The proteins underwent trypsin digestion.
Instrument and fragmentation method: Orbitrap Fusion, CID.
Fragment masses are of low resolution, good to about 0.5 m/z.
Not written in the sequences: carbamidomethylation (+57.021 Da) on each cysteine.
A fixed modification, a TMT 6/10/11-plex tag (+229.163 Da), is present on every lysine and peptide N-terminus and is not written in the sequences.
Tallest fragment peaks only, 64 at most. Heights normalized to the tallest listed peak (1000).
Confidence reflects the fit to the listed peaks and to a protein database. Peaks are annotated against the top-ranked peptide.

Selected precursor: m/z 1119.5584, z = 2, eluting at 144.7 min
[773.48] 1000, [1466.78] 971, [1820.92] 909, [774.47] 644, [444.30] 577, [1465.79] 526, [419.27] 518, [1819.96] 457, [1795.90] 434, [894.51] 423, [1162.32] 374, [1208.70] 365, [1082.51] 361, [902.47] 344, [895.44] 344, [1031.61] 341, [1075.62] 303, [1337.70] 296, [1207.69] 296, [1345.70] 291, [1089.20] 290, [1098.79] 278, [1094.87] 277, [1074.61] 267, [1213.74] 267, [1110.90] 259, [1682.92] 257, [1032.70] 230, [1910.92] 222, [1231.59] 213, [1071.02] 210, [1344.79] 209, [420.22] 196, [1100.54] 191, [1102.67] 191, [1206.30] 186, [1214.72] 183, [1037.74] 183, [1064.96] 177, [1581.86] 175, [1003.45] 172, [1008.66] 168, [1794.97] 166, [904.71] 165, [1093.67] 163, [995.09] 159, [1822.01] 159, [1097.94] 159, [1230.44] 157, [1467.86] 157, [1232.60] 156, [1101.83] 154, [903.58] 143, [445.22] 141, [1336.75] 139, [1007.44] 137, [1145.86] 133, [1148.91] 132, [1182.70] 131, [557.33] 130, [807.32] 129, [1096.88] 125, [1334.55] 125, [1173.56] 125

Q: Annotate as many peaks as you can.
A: y3 +FPR at 419.27 | y6 +SWD at 807.32 | y7 +S at 894.51 | y8 +L at 1007.44 | y10 +SL at 1207.69 | y11 +E at 1336.75 | y12 +E at 1465.79 | y15 +LTD at 1794.97 | b2 +VD at 444.30 | b3 +L at 557.33 | b5 +TD at 773.48 | b6 +E at 902.47 | b7 +E at 1031.61 | b9 +SL at 1231.59 | b10 +L at 1344.79 | b14 at 1819.96 | y9-H2O at 1102.67 | b8-H2O at 1100.54 | b9-H2O at 1213.74 | precursor-H2O++ at 1110.90 | y3 M+1 at 420.22 | b2 M+1 at 445.22 | b5 M+1 at 774.47 | b6 M+1 at 903.58 | b7 M+1 at 1032.70 | b9-H2O M+1 at 1214.72 | b9 M+1 at 1232.60

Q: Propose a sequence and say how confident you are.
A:
#1 VDLTDEESLLSSWDFPR 99%

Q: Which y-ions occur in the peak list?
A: y3, y6, y7, y8, y10, y11, y12 and y15.